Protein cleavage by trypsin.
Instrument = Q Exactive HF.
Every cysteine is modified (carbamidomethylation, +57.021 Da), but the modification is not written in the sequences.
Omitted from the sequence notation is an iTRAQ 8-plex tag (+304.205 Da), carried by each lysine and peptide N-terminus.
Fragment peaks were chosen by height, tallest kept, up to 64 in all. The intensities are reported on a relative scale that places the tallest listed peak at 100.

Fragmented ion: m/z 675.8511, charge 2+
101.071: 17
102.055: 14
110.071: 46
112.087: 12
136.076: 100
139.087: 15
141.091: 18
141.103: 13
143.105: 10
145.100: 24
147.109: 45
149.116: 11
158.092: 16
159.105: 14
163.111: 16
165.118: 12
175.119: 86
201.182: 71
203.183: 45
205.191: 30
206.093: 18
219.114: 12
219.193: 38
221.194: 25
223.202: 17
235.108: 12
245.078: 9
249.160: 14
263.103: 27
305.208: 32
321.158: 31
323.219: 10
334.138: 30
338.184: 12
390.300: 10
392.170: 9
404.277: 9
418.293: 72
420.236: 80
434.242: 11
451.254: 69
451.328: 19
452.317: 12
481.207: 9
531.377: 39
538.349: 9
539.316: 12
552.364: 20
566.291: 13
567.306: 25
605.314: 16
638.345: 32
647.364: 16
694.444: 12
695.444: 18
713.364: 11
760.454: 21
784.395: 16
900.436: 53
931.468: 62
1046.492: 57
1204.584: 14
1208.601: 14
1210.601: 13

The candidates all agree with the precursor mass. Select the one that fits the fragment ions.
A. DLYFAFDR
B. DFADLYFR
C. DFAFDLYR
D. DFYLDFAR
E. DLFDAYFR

C, which is DFAFDLYR. The b and y ion matches total 3 for A, 7 for B, 10 for C, 5 for D and 3 for E.

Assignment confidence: 0.99
Labelled peaks:
y1 175.119
y2 338.184
y4 566.291
y5 713.364
y6 784.395
y7 931.468
b1 420.236
b2 567.306
b3 638.345
b5 900.436
y1-NH3 158.092
y2-NH3 321.158
y3-NH3 434.242
a2 539.316
int. AFD 334.138
int. FAFD 481.207
immonium R-NH3 112.087
immonium Y 136.076